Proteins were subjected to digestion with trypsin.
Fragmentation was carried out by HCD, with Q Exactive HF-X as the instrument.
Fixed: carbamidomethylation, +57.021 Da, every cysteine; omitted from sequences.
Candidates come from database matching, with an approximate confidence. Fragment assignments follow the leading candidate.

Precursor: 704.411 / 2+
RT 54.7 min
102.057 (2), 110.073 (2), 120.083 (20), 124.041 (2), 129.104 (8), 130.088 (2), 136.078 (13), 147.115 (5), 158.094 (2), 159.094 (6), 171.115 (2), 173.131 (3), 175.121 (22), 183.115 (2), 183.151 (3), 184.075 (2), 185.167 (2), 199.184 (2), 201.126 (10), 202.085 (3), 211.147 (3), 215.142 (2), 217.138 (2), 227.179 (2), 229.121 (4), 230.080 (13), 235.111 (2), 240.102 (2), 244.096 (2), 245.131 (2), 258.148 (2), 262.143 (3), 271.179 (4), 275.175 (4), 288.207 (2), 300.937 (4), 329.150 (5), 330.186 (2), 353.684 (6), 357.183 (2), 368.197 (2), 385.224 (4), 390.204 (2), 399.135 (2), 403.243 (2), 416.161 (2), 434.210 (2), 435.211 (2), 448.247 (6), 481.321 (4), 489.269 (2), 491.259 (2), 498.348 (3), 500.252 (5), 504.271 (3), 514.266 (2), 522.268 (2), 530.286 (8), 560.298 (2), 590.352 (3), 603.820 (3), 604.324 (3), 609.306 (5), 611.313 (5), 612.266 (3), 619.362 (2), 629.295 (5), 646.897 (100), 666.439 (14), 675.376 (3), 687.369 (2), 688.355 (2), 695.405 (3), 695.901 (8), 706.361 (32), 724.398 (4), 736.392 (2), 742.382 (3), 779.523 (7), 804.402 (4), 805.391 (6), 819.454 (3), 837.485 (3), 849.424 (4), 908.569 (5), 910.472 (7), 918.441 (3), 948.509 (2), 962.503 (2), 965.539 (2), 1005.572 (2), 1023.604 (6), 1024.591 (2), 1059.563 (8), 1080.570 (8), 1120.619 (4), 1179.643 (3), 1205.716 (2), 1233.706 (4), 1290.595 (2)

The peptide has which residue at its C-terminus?
Arginine, i.e. R.

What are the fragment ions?
y1 175.12; y2 288.21; y4 498.35; y6 666.44; y7 779.52; y8 908.57; y9 1023.60; y10++ 590.35; y11++ 646.90; b2 229.12; b3 385.22; b4 500.25; b5 629.30; b6 742.38; b8 910.47; b9++ 504.27; b10 1120.62; b11 1233.71; y1-NH3 158.09; y2-NH3 271.18; y4-NH3 481.32; b3-NH3 368.20; b5-NH3 612.27; a2 201.13; parent-H2O++ 695.41; parent-NH3++ 695.90; int(LP-CO) 183.15; int(LL-CO) 199.18; int(LP) 211.15; int(LL) 227.18; int(LRDE) 514.27; Imm-E 102.06

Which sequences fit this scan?
DLRDELPAPLLR
Estimated confidence: very high